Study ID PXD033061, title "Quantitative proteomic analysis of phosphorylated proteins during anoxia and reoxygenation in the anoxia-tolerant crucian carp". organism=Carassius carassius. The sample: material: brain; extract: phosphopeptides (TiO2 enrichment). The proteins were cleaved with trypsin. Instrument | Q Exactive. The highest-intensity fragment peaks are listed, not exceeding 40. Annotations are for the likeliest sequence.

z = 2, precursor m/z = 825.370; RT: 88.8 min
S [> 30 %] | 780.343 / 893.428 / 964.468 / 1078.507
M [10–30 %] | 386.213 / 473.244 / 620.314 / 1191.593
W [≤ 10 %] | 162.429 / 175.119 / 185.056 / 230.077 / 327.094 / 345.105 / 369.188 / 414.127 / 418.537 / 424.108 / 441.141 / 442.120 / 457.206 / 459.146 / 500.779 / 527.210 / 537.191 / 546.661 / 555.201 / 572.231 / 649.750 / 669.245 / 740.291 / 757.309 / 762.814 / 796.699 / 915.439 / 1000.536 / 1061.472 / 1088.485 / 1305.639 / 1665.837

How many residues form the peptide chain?
Residue count: 15.

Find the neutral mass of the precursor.
1648.725 Da = 2 × (m/z − 1.00728).

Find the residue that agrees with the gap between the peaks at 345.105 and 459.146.
Observed 114.041, residue mass 114.043, matched to asparagine (N).

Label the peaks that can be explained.
- 175.119: y1 +R
- 386.213: y3 +PN
- 473.244: y4 +S
- 620.314: y5 +F
- 780.343: y6 +C(cam)
- 893.428: y7 +L
- 964.468: y8 +A
- 1078.507: y9 +N
- 1191.593: y10 +I
- 1305.639: y11 +N
- 230.077: b3 +DGG
- 345.105: b4 +D
- 459.146: b5 +N
- 572.231: b6 +I
- 757.309: b8 +NA
- 369.188: y3-NH3
- 1061.472: y9-NH3
- 327.094: b4-H2O
- 441.141: b5-H2O
- 442.120: b5-NH3
- 555.201: b6-NH3
- 669.245: b7-NH3
- 740.291: b8-NH3
- 457.206: int DNIN

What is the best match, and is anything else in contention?
DGGDNINALC(cam)FSPNR (very high, 99%)

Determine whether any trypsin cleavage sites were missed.
Zero missed sites.

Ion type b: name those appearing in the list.
b3, b4, b5, b6 and b8.